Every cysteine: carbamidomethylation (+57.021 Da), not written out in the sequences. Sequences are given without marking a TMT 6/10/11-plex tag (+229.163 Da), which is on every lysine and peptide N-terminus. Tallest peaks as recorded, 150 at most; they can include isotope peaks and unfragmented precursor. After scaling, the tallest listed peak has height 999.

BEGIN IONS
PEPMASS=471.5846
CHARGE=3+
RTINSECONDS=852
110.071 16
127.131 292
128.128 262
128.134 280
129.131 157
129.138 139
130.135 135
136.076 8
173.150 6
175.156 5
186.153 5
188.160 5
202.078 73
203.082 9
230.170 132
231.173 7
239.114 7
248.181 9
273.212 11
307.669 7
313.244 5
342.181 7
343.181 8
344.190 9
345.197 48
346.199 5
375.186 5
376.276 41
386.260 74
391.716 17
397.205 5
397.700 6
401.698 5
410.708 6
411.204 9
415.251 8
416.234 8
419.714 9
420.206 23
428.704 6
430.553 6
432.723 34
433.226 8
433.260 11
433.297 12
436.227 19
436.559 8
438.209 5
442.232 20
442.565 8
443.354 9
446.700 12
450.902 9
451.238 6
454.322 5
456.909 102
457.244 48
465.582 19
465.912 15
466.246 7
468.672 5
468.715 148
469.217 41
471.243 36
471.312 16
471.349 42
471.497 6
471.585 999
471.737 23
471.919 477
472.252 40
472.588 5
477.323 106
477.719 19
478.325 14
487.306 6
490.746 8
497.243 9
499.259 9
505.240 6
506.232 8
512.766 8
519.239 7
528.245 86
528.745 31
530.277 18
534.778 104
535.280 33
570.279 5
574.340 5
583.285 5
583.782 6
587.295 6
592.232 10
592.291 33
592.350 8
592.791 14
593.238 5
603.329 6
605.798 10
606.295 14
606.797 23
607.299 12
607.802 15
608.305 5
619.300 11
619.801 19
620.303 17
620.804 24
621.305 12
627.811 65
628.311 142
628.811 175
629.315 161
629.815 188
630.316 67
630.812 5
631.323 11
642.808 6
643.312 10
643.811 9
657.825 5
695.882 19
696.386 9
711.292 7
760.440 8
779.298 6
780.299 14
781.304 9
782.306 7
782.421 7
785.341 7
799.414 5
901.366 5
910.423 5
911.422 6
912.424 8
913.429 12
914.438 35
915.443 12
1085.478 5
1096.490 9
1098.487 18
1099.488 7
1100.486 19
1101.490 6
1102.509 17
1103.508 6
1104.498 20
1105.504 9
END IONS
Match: DANTPADTK with a sodium ion in place of a proton (+21.982 Da); the site is not settled - very likely, 90%
Source protein: Dipeptidyl-peptidase (EU348_18435, A0A411DRR5) | Precursor neutral mass: 1411.732 Da
Explained peaks:
376.276: y1
477.323: y2
307.669: y3(2+)
782.421: y5
391.716: y5(2+)
499.259: y7(2+)
534.778: y8(2+)
345.197: b1
416.234: b2
530.277: b3
799.414: b6
490.746: y7-NH3(2+)
465.582: precursor-H2O(3+)
471.585: precursor(3+)
230.170: tag ion
127.131: reporter ion
128.128: reporter ion
128.134: reporter ion
129.131: reporter ion
129.138: reporter ion
130.135: reporter ion
231.173: tag ion isotope
346.199: b1 isotope
471.919: precursor(3+) isotope
472.252: precursor(3+) 2nd isotope
472.588: precursor(3+) 3rd isotope
478.325: y2 isotope
535.280: y8(2+) isotope

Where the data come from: The sample is from Chryseobacterium sp. P567. Sample details: strain: WX1; material: cells; time: 24 h; medium: doxycycline degradation medium. Digestion enzyme: trypsin. MS2 spectra: HCD, acquired on Orbitrap Exploris 480.